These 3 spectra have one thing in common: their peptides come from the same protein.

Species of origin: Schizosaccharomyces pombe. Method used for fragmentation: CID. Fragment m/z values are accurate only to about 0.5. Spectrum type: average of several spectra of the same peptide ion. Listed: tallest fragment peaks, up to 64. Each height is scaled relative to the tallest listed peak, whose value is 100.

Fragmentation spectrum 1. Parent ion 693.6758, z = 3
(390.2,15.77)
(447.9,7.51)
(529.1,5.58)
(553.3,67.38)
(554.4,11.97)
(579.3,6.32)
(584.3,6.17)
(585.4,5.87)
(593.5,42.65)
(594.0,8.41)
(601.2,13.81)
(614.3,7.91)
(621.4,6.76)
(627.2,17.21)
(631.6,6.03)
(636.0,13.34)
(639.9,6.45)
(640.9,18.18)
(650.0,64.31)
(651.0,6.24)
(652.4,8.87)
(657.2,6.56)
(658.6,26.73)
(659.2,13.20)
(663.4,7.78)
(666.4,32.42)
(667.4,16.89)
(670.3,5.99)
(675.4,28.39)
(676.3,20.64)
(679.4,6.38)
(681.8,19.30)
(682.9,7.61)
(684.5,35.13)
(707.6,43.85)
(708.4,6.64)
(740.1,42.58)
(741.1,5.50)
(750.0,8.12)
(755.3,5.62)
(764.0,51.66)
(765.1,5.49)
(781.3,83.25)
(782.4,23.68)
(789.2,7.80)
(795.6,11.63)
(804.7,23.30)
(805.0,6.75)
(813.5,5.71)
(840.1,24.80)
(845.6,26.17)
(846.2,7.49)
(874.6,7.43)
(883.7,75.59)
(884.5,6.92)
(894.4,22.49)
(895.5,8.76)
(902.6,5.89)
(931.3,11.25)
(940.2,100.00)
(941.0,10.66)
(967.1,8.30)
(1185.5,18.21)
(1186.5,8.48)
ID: AEISAEPTKEEIDIYNEK
ID confidence: very high, 99%
Assignments: [(940.2, "y16^2+"), (781.3, "y6"), (883.7, "y15^2+"), (553.3, "y4"), (650.0, "b12^2+"), (764.0, "b14^2+"), (707.6, "b13^2+"), (593.5, "b11^2+"), (740.1, "y12^2+"), (666.4, "y5"), (845.6, "b15^2+"), (840.1, "y14^2+"), (782.4, "y6 M+1"), (804.7, "y13^2+"), (894.4, "y7"), (1185.5, "b11"), (640.9, "y10^2+ or b12-H2O^2+"), (627.2, "y16^3+"), (667.4, "y5 M+1"), (390.2, "y3"), (601.2, "b6"), (554.4, "y4 M+1"), (795.6, "y13-H2O^2+"), (895.5, "y7 M+1"), (1186.5, "b11 M+1"), (967.1, "b17^2+"), (447.9, "y7^2+"), (902.6, "b16^2+")]

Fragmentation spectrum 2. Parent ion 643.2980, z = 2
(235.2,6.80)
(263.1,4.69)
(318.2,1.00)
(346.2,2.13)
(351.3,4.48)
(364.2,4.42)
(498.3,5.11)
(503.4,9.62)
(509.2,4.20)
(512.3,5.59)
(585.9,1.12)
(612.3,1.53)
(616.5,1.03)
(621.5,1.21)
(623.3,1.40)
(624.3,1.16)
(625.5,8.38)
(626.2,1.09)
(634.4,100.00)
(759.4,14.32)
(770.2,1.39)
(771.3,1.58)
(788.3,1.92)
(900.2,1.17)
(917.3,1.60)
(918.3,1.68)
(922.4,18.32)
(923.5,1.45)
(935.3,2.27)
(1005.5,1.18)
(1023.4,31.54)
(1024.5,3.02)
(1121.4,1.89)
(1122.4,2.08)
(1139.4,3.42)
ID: DFTYNFFGFK
ID confidence: very high, 99%
Assignments: [(634.4, "p-H2O^2+"), (1023.4, "y8"), (922.4, "y7"), (759.4, "y6"), (503.4, "y8-H2O^2+"), (235.2, "a2"), (512.3, "y8^2+"), (498.3, "y4"), (263.1, "b2"), (351.3, "y3"), (364.2, "b3"), (509.2, "b4-H2O"), (1139.4, "b9"), (1024.5, "y8 M+1"), (935.3, "b7"), (346.2, "b3-H2O"), (1122.4, "b9-NH3"), (788.3, "b6"), (923.5, "y7 M+1")]

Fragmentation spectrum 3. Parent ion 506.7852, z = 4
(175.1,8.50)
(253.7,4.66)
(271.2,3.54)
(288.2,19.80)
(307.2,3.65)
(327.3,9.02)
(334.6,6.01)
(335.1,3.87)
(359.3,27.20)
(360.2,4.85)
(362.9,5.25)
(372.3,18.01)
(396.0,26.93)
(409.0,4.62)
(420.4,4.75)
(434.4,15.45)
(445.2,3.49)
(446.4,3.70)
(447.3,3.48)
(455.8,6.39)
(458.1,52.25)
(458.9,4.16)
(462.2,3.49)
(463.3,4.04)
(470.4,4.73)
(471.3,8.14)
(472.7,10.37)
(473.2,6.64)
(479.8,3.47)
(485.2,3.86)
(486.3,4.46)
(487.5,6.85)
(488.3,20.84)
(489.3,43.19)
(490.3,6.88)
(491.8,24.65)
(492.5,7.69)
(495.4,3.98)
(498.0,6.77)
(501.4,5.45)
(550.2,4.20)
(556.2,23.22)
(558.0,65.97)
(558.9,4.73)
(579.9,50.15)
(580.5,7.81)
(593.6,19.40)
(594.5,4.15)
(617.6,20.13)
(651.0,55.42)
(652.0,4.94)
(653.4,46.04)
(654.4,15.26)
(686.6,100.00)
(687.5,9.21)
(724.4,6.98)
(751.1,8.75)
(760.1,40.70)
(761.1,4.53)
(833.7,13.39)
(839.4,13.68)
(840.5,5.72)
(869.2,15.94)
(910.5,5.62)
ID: HRPVGLGVQGLADAFFALR
ID confidence: very high, 99%
Assignments: [(686.6, "b14^2+"), (558.0, "b11^2+"), (651.0, "b13^2+"), (458.1, "b14^3+"), (579.9, "b17^3+"), (653.4, "y5"), (489.3, "y4-NH3"), (760.1, "b15^2+"), (359.3, "y3"), (396.0, "b12^3+"), (556.2, "b16^3+"), (488.3, "y4-H2O"), (617.6, "b18^3+"), (288.2, "y2"), (593.6, "b12^2+"), (372.3, "b11^3+"), (869.2, "b17^2+"), (434.4, "b13^3+"), (839.4, "y7"), (833.7, "b16^2+"), (472.7, "b9^2+"), (327.3, "y5^2+"), (751.1, "b15-H2O^2+"), (175.1, "y1"), (724.4, "y6"), (840.5, "y7 M+1"), (910.5, "y8"), (360.2, "y3 M+1"), (271.2, "y2-NH3")]

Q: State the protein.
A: Ribonucleoside-diphosphate reductase large chain (cdc22, P36602).

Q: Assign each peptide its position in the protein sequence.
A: DFTYNFFGFK (140-149), HRPVGLGVQGLADAFFALR (497-515), AEISAEPTKEEIDIYNEK (777-794).

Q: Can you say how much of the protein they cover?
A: 47 of 811 amino acid residues (6%).